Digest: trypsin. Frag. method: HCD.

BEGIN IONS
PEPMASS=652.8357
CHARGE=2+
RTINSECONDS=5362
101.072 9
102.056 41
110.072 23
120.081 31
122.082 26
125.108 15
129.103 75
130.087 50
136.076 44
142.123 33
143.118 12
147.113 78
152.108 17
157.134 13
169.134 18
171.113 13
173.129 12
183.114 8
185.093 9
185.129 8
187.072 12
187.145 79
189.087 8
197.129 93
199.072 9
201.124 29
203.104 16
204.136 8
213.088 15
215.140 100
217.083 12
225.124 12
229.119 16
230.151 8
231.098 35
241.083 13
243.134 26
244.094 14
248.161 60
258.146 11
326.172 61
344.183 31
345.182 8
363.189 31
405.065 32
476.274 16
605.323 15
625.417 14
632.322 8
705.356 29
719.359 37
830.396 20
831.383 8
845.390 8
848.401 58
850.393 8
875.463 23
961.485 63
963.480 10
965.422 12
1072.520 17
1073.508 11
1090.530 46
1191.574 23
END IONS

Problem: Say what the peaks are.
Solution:
y1	147.11
y2	248.16
y3	363.19
y4	476.27
y6	719.36
y7	848.40
y8	961.49
y9	1090.53
y10	1191.57
b2	215.14
b3	344.18
y1-H2O	129.10
y1-NH3	130.09
y2-H2O	230.15
y3-H2O	345.18
y7-H2O	830.40
y7-NH3	831.38
y9-H2O	1072.52
y9-NH3	1073.51
b2-H2O	197.13
b3-H2O	326.17
a2	187.15
int N(+0.98)T-CO	189.09
int N(+0.98)T-H2O	199.07
int LN(+0.98)-CO	201.12
int TE-CO	203.10
int TE-H2O	213.09
int N(+0.98)T	217.08
int EL-H2O	225.12
int LN(+0.98)	229.12
int TE	231.10
int EL	243.13
int EN	244.09
imm. E	102.06

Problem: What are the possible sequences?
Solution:
  LTELENELN(+0.98)TK | firm

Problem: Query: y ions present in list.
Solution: y1, y2, y3, y4, y6, y7, y8, y9 and y10.

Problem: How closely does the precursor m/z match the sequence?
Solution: The theoretical value, m/z 652.8326, yields a relative error of +4.7 ppm.

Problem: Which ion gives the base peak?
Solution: It is b2 at m/z 215.140: the first 2 residues (LT), charge 1+.